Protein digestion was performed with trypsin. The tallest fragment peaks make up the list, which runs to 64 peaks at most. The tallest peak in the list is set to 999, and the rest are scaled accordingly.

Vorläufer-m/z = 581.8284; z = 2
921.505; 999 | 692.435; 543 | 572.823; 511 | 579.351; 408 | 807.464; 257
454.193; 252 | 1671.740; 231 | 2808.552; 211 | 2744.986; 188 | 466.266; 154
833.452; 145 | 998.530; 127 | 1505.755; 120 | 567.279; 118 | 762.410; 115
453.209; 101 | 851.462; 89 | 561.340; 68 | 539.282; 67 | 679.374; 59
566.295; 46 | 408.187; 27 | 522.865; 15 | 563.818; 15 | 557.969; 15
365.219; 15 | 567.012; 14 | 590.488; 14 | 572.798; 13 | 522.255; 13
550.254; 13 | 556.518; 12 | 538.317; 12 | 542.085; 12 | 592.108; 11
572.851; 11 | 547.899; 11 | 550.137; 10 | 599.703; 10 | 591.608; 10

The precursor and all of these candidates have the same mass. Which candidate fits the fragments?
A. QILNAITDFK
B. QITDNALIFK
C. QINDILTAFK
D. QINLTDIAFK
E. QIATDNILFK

Selected: C, QINDILTAFK.

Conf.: 0.99
Fragment ions: y3 365.219, b4-H2O 453.209, b4-NH3 454.193, y4 466.266, y5-H2O 561.340, b5-H2O 566.295, b5-NH3 567.279, precursor-H2O++ 572.823, y5 579.351, b6-H2O 679.374, y6 692.435, y7 807.464, b8-H2O 851.462, y8 921.505, b9-H2O 998.530